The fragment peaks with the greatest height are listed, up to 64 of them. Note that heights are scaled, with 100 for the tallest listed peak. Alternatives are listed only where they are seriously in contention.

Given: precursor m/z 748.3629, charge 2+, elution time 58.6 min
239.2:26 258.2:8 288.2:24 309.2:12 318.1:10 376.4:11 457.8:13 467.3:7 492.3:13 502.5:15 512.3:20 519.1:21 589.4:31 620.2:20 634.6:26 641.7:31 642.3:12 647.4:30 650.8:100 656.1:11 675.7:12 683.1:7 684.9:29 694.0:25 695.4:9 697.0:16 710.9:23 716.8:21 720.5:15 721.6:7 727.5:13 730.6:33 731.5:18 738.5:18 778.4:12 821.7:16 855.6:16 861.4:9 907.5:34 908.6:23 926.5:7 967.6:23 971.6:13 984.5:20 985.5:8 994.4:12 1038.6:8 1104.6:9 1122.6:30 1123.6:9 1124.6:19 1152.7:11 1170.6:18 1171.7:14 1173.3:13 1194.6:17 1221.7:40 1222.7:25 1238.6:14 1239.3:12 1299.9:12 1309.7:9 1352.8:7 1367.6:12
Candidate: PVEWEHESQVQK
Confidence: very high, 99%
Other possibilities: none close
Modifications: none | Monoisotopic mass: 1494.7103 Da | Precursor mass error: +0.6 ppm | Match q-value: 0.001 | Protein match: GTP pyrophosphokinase (relA, O54408) | Location: 642-653 | Taxon: Bacillus subtilis | Observed mass: 1494.711 Da | Stretches of unproven order: P1-V2, Q11-K12
Fragment annotation: 589.4 = y5 | 855.6 = y7 +HE | 984.5 = y8 +E | 1170.6 = y9 +W | 650.8 = y10++ +E | 512.3 = b4 | 778.4 = b6 +EH | 907.5 = b7 +E | 994.4 = b8 +S | 1122.6 = b9 +Q | 1221.7 = b10 +V | 258.2 = y2-NH3 | 967.6 = y8-NH3 | 1104.6 = b9-H2O | 908.6 = b7 13C | 985.5 = y8 13C | 1123.6 = b9 13C | 1171.7 = y9 13C | 1222.7 = b10 13C

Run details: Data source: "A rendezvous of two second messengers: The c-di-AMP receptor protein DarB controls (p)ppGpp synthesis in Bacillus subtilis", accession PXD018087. The analysed material came from Bacillus subtilis subsp. subtilis str. 168. Pull-down eluates separated by SDS-PAGE; gel bands in-gel trypsin digested, C18 StageTip cleanup; nano-RSLC on Acclaim PepMap C18 50 cm column; Q Exactive HF or LTQ Orbitrap Velos, data-dependent top10 HCD. Sample conditions: strain: 168; material: affinity pull-down eluate; extract: SDS-PAGE gel band, in-gel trypsin digest. The enzyme used for digestion was trypsin. Frag. method: CID. The fragment scans are low resolution (about ±0.5 m/z).